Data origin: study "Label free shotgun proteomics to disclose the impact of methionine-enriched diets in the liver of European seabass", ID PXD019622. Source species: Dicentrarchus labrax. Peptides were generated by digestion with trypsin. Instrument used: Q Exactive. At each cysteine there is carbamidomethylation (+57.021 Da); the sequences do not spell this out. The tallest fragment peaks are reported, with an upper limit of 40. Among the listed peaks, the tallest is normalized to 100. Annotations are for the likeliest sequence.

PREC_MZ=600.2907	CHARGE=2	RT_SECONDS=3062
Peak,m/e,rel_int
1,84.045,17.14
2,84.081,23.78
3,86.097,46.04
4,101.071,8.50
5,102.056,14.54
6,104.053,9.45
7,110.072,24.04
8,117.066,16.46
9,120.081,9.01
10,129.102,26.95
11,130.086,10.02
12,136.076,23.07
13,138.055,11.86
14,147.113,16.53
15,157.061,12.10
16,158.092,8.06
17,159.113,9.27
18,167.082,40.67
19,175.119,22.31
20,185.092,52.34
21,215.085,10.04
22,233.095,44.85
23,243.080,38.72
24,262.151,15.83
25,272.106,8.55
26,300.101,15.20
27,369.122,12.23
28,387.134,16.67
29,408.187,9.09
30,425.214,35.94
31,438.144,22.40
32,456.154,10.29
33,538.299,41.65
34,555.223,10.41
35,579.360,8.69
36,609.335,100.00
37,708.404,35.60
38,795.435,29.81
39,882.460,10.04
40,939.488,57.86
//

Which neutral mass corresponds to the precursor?
The calculation (m/z − 1.00728) × 2 returns 1198.567 Da.

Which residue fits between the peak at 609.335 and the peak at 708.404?
The spacing comes out at 99.069. That corresponds to valine (V), residue mass 99.068.

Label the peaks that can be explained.
609.335 = y5 | 939.488 = y9 | 86.097 = immonium L/I | 233.095 = a2 | 538.299 = y4 | 243.080 = b2-H2O | 425.214 = y3 | 708.404 = y6 | 795.435 = y7 | 136.076 = immonium Y | 175.119 = y1 | 84.045 = immonium E-H2O | 387.134 = b4-H2O | 262.151 = y2 | 300.101 = b3-H2O | 102.056 = a1 | 882.460 = y8 | 104.053 = immonium M | 408.187 = y3-NH3 | 158.092 = y1-NH3

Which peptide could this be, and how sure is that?
1. EMGSSVALYSR | 0.99

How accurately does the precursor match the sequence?
Error +1.4 ppm vs. calculated m/z 600.2899.

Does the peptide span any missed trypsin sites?
Count: 0.

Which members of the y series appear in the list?
y1, y2, y3, y4, y5, y6, y7, y8 and y9.

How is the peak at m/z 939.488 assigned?
m/z 939.488, ion y9, the last 9 residues (GSSVALYSR), charge 1+.